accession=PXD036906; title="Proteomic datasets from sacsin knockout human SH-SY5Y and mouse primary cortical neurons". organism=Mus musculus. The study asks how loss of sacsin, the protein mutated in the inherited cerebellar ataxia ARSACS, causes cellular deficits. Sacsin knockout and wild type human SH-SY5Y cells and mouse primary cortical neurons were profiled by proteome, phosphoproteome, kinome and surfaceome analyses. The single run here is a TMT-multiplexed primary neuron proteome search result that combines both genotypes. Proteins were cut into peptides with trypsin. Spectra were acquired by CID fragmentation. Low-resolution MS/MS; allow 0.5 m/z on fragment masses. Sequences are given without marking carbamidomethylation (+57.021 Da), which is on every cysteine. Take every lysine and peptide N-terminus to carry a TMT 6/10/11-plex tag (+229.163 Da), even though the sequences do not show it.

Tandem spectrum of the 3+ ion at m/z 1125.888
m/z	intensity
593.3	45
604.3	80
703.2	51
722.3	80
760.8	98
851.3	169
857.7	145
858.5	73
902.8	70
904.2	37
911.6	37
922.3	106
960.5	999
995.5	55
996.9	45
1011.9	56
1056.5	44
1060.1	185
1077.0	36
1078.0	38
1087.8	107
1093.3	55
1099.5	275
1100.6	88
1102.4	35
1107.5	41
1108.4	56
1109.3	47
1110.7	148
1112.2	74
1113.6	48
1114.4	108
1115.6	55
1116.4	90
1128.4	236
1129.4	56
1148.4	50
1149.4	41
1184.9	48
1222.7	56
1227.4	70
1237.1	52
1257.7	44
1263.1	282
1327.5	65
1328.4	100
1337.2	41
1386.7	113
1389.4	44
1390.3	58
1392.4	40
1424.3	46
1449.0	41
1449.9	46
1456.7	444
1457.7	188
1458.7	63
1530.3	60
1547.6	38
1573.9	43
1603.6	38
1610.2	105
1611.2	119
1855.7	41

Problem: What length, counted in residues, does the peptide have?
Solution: A total of 29 residues.

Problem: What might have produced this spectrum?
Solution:
1. SYLEEAPERSEGVQDAQEPQSLVGSPSTR (very high)

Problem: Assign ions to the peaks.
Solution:
m/z 604.3: y6
m/z 703.2: y7
m/z 1128.4: y11
m/z 1257.7: y12
m/z 1456.7: y14
m/z 1855.7: y18
m/z 1114.4: y21²⁺
m/z 1263.1: y24²⁺
m/z 1327.5: y25²⁺
m/z 1392.4: y26²⁺
m/z 1530.3: y28²⁺
m/z 593.3: b3
m/z 722.3: b4
m/z 851.3: b5
m/z 922.3: b6
m/z 1148.4: b8
m/z 760.8: b11²⁺
m/z 960.5: b15²⁺
m/z 1060.1: b17²⁺
m/z 1237.1: b20²⁺
m/z 1337.2: b22²⁺
m/z 1386.7: b23²⁺
m/z 1129.4: y11 13C
m/z 1149.4: b8 13C
m/z 1457.7: y14 13C

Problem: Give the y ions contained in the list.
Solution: y6, y7, y11, y12, y14, y18, y21, y24, y25, y26 and y28.